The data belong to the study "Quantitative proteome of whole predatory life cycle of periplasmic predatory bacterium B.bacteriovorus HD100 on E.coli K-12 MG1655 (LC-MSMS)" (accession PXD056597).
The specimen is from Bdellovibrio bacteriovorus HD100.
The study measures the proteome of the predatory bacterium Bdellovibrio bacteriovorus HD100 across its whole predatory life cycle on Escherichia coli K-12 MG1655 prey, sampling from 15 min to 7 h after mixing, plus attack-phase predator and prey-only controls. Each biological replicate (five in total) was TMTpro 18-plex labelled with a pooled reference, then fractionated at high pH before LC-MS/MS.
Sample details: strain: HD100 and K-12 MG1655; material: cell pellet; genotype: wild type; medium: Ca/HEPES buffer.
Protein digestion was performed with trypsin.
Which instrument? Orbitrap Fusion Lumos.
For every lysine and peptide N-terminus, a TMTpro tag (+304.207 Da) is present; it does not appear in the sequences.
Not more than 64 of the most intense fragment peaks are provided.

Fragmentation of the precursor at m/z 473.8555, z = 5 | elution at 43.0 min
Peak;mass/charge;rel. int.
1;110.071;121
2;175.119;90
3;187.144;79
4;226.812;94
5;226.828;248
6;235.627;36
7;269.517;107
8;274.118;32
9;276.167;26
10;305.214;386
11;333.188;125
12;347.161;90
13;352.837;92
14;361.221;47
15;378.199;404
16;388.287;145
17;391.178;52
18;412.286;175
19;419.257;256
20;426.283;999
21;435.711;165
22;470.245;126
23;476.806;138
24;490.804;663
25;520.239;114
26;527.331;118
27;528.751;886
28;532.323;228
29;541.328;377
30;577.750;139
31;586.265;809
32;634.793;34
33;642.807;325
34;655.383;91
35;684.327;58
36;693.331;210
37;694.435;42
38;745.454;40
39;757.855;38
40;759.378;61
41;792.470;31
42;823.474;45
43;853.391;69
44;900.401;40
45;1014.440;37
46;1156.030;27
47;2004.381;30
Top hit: NKETLDWDREHGTR (high)
Mods: only the fixed ones | Formula: C89[13C]14H163N27[15N]4O32 | Mass error: -0.9 ppm | Matched intensity: 81% | Source protein: Type 2 DNA topoisomerase 6 subunit B (top6B, Q6MJB6) | Species: Bdellovibrio bacteriovorus | Observed mass: 2364.241 Da | Residues whose order the peaks leave open: R9-E10
Assigned peaks:
  110.071 H immonium
  175.119 y1
  235.627 y4²⁺
  276.167 y2
  305.214 cleaved tag
  333.188 y3
  352.837 y8³⁺
  378.199 y6²⁺
  391.178 y9³⁺
  419.257 b1
  426.283 b2²⁺
  435.711 y7²⁺
  470.245 y4
  490.804 b3²⁺
  520.239 y8-NH3²⁺
  528.751 y8²⁺
  532.323 b4-H2O²⁺
  541.328 b4²⁺
  577.750 y9-NH3²⁺
  586.265 y9²⁺
  642.807 y10²⁺
  655.383 b6²⁺
  684.327 y11-H2O²⁺
  693.331 y11²⁺
  757.855 y12²⁺
  853.391 y7-NH3